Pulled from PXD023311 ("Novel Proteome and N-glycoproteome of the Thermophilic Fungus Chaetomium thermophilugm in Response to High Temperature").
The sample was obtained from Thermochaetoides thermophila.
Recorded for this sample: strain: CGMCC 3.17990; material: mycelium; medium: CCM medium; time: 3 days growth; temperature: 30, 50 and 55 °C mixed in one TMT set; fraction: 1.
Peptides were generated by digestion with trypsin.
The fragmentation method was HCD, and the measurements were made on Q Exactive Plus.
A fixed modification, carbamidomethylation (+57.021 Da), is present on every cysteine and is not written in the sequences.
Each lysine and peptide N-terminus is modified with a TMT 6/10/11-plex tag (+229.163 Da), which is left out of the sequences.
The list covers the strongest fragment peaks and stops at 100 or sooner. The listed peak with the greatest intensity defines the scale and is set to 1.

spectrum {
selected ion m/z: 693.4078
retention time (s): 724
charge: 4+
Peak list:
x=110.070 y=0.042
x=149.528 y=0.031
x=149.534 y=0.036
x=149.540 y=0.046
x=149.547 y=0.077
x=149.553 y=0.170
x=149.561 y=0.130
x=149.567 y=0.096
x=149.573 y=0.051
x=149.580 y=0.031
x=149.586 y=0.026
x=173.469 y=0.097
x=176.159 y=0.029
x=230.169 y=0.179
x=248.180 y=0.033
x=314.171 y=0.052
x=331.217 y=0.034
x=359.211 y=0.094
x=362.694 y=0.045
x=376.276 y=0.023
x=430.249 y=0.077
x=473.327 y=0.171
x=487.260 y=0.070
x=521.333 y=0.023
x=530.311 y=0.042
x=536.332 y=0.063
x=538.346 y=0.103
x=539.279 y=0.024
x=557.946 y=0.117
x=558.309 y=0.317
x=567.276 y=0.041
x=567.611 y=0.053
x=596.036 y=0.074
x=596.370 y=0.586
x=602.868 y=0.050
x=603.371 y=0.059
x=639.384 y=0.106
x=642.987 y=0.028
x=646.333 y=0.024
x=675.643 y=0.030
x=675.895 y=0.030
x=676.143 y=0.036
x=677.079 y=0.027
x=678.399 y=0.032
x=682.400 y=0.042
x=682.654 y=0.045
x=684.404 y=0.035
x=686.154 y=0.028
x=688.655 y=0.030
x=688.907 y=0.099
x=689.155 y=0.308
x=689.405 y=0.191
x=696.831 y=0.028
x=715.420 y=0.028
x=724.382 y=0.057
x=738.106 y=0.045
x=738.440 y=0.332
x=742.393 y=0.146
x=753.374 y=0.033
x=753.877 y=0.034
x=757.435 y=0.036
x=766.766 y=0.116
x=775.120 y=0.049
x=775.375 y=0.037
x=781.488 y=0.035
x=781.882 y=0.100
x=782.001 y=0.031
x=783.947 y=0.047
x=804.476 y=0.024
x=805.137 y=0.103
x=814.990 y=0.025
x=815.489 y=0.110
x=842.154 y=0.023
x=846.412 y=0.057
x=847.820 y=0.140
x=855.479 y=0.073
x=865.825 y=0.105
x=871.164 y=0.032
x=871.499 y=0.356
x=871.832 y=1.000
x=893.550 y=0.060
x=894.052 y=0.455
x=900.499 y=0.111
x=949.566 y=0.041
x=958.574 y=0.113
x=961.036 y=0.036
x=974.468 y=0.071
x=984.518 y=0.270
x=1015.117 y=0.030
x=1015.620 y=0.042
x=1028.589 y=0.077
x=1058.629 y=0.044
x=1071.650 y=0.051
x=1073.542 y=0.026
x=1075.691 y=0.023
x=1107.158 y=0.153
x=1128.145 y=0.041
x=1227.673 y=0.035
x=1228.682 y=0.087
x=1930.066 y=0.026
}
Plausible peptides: {"EAQPSIEPQKESTGKPK": 0.99}
Mods: only the fixed ones
Precursor error: -1.0 ppm
Share of listed intensity explained: 49%
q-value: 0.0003
Protein match: BTB domain-containing protein (CTHT_0050450, G0SD17)
Residues: 1069-1085
Protein's organism: Chaetomium thermophilum
Neutral mass: 2769.602 Da
Peak labels: y10 3+ 596.370 | y10 2+ 894.052 | y14 3+ 738.440 | b3 558.309 | prec-NH3 4+ 689.155 | b7 984.518 | prec-NH3 4+ isotope 689.405 | whole tag 230.169 | y2 473.327 | y14 2+ 1107.158 | b5 742.393 | b15 3+ 766.766 | y11 2+ 958.574 | int(PQKEST) 900.499 | y11 3+ 639.384 | y6 2+ 538.346 | prec-H2O 4+ 688.907 | b1 359.211 | b2 430.249 | b6 855.479 | y7 2+ isotope 603.371 | b5-H2O 724.382 | y7 2+ 602.868 | b10 2+ 783.947 | y13 2+ 1058.629 | a3 530.311 | y12 2+ isotope 1015.620 | y11-H2O 2+ 949.566 | y8 2+ 781.488 | a1 331.217 | y12 2+ 1015.117 | y12 3+ 677.079 | y8 3+ 521.333 | y6 1075.691 | y1 376.276